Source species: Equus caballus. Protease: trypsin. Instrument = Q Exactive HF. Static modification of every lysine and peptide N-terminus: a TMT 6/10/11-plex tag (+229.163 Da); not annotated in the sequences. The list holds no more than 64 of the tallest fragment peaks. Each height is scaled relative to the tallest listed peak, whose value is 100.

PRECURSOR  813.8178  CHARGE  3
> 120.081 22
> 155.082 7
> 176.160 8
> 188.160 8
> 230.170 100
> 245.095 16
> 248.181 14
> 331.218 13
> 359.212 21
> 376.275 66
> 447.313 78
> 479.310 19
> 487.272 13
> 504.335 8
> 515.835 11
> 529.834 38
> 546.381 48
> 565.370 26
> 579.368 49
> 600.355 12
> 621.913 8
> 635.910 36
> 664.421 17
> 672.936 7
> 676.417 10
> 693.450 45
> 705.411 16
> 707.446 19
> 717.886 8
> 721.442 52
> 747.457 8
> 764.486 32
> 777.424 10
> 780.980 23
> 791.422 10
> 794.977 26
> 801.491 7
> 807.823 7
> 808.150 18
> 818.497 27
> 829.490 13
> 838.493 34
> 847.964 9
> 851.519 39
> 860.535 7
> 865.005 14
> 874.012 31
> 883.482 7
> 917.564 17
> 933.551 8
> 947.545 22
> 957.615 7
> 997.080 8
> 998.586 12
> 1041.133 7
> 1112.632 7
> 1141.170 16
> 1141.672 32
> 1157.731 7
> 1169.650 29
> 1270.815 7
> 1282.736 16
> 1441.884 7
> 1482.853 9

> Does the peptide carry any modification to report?
No, there is none to report.

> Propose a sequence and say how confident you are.
EQLKTVLGNFSAFVAK (confidence 99%)

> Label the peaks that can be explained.
120.08 immonium F, 230.17 intact tag, 331.22 a1, 359.21 b1, 376.28 y1, 447.31 y2, 479.31 b4²⁺, 487.27 b2, 529.83 b5²⁺, 546.38 y3, 579.37 b6²⁺, 600.36 b3, 635.91 b7²⁺, 664.42 b8²⁺, 676.42 y4-NH3, 693.45 y4, 721.44 b9²⁺, 747.46 y5-NH3, 764.49 y5, 794.98 b10²⁺, 807.82 precursor-H2O³⁺, 808.15 precursor-NH3³⁺, 829.49 b11-H2O²⁺, 838.49 b11²⁺, 851.52 y6, 865.01 b12-H2O²⁺, 874.01 b12²⁺, 947.55 b13²⁺, 957.62 b4, 997.08 b14²⁺, 998.59 y7, 1041.13 y15²⁺, 1112.63 y8, 1157.73 b6, 1169.65 y9, 1270.82 b7, 1282.74 y10, 1441.88 b9, 1482.85 y12

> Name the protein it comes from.
Albumin (ALB, P35747), residues 565 to 580.

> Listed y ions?
y1, y2, y3, y4, y5, y6, y7, y8, y9, y10, y12 and y15.

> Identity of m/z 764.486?
Assignment for m/z 764.486: y5, i.e. the last 5 residues (AFVAK), charge 1+.